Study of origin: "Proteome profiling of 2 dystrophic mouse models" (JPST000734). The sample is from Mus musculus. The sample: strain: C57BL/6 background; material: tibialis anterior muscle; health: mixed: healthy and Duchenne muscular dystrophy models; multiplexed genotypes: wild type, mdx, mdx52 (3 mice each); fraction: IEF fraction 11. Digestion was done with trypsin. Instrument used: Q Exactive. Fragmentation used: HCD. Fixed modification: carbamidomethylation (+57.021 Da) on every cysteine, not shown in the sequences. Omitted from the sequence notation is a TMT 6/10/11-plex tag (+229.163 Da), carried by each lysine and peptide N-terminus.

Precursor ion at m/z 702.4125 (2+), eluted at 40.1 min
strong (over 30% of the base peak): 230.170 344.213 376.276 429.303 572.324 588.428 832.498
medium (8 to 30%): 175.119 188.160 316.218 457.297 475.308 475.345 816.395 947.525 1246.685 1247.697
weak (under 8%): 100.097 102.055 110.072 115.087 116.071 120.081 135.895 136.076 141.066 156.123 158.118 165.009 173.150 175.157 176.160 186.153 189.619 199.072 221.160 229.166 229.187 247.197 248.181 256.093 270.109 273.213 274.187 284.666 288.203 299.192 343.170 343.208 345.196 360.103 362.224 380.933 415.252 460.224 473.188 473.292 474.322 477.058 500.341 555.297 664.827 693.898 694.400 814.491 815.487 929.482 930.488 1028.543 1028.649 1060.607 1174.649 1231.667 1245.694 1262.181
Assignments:
376.276  y_1 +K
475.345  y_2 +V
588.428  y_3 +I
832.498  y_5 +ED
947.525  y_6 +N(deam)
1060.607  y_7 +I
344.213  b_1 +N
457.297  b_2 +I
572.324  b_3 +N(deam)
816.395  b_5 +ED
929.482  b_6 +I
1028.543  b_7 +V
814.491  y_5-H2O
555.297  b_3-NH3
316.218  a_1
429.303  a_2
693.898  prec-NH3 2+
360.103  N(deam)ED internal
473.188  IN(deam)ED internal
102.055  imm E
230.170  whole tag
694.400  prec-NH3 2+ iso1
930.488  b_6 iso1
Peptide call: NIN(deam)EDIVK
Match confidence: 0.99
Competing matches: none close
PTMs: deamidation on N3 | Molecular formula: C56[13C]8H108N12[15N]2O20 | Monoisotopic mass: 1402.8073 Da | Mass error: +2.2 ppm | Protein: Caveolin-3 (Cav3, P51637) | Taxon: Mus musculus | Observed mass: 1402.810 Da